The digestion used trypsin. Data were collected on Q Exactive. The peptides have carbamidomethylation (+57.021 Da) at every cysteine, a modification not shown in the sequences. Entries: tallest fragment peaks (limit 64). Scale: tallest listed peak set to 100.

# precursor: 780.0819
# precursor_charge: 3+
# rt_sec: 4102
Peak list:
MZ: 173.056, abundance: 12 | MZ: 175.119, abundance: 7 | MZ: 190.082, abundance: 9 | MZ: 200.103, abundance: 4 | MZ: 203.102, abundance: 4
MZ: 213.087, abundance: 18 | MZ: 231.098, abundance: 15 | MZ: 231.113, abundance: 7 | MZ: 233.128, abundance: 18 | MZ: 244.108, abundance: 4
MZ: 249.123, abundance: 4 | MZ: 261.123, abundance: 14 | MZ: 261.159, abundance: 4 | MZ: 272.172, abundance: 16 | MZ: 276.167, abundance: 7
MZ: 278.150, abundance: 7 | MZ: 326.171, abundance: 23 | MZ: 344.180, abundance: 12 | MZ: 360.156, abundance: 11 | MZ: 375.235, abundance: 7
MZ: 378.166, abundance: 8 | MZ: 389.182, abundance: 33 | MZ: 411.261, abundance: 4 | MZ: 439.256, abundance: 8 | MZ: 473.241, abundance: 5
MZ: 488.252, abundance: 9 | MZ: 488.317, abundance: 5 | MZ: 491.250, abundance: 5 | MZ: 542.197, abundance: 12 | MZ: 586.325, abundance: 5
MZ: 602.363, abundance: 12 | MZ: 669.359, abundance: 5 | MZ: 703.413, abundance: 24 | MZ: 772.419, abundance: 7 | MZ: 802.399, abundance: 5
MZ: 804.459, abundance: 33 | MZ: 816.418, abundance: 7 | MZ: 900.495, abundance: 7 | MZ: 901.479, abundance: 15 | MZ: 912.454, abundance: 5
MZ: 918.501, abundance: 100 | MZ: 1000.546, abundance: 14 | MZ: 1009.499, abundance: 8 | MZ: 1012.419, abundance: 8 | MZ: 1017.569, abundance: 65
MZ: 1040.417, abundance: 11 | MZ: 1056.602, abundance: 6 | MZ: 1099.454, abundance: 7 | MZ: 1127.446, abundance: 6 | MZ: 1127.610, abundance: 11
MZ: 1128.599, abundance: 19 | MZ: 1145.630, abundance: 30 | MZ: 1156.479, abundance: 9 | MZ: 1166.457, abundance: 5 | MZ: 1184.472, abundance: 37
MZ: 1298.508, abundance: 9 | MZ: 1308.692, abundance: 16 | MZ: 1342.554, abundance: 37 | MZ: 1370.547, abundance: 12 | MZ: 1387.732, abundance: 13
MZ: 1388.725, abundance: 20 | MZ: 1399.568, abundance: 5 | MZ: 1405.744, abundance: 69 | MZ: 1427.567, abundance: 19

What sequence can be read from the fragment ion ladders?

The precursor is at m/z 780.0819, its charge is 3+, and its neutral mass is 2337.224 Da.

y series (read from the C-terminus; start 19.018, water plus a proton):
y1 175.119: +156.101 = R
y2 276.167: +101.048 = T
y3 375.235: +99.068 = V
y4 488.317: +113.082 = L/I
y5 602.363: +114.046 = N
y6 703.413: +101.050 = T
y7 804.459: +101.046 = T
y8 918.501: +114.042 = N
y9 1017.569: +99.068 = V
y10 1145.630: +128.061 = Q
y11 1308.692: +163.062 = Y
y12 1405.744: +97.052 = P
Mass difference, last y ion to MH+: 932.49 = a stretch of undetermined residues

We read the b series from the N-terminus, starting from a proton (1.007):
b2 231.098: +230.091 = a gap that could be E + T, or M + V
b3 344.180: +113.082 = L/I

b 344.180 plus y 1405.744 differs from the neutral mass plus two protons by 589.31 = a stretch of undetermined residues

Reading, N- to C-terminus: <230.091>L<589.31>PYQVNTTNLVTR (unresolved stretches are given as masses). Any L could be I.

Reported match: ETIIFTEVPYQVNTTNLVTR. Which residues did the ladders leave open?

230.091: ET, 230.090 by calculation
589.31: IFTEV, 589.311 by calculation
Calculated mass 2337.222 Da; observed 2337.224 Da.

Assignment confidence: near certain
Annotation:
y8	918.501
y12	1405.744
y9	1017.569
y7	804.459
internal PYQ	389.182
y10	1145.630
y6	703.413
b3-H2O	326.171
y12-NH3	1388.725
y10-NH3	1128.599
internal PY-CO	233.128
b2-H2O	213.087
y11	1308.692
b2	231.098
y8-NH3	901.479
y9-NH3	1000.546
internal PY	261.123
y12-H2O	1387.732
y5	602.363
b3	344.180
internal FTE-H2O	360.156
y10-H2O	1127.610
internal VPYQ	488.252
internal FTE	378.166
b4-H2O	439.256
b7-H2O	816.418
y8-H2O	900.495
internal FT-H2O	231.113
y3	375.235
y1	175.119
y2	276.167
b5-H2O	586.325
y4	488.317
internal IFTE	491.250
a2	203.102
internal IF	261.159
internal FT	249.123